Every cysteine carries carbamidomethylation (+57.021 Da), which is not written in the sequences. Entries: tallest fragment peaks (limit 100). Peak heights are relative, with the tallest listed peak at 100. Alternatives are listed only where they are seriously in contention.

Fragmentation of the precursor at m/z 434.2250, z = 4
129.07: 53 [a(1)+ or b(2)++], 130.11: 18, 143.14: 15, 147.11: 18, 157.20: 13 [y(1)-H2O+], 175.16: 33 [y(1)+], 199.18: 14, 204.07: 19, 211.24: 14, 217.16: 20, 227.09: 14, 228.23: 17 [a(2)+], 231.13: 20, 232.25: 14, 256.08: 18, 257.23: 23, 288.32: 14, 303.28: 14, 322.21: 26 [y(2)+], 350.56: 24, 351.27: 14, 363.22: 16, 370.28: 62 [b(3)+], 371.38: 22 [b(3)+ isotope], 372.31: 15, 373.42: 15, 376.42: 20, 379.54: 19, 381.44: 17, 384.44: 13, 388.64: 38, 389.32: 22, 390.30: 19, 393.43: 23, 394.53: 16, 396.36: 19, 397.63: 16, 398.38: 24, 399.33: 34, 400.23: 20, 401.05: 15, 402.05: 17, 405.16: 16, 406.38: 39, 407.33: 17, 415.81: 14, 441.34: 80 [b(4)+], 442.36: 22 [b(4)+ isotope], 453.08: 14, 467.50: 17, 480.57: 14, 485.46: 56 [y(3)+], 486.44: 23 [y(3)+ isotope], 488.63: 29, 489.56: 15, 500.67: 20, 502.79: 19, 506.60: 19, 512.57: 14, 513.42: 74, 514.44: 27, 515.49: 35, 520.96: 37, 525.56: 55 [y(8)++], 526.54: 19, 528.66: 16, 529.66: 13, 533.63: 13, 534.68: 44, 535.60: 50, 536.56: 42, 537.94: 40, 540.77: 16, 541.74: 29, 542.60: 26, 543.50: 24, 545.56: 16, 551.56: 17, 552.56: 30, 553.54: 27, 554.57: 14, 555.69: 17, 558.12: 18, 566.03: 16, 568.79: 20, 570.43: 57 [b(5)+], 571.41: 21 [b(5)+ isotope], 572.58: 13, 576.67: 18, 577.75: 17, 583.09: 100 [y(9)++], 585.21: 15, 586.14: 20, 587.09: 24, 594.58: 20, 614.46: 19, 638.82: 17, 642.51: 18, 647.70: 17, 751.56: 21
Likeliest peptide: RVNAEDGLKHEYFR (confident)
Molecular formula: C76H116N24O23; Calculated monoisotopic mass: 1732.8645 Da; Bonds covered: 7 of 13; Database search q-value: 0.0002

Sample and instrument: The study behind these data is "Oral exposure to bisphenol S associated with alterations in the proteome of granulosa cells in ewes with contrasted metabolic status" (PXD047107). The origin of the sample is Ovis aries. Sample details: strain: Ile-de-France; material: granulosa cells from preovulatory follicles; fraction: gel band 1. Digestion enzyme: trypsin. What were the spectra measured on? LTQ Orbitrap Velos. Fragment m/z values are accurate only to about 0.5.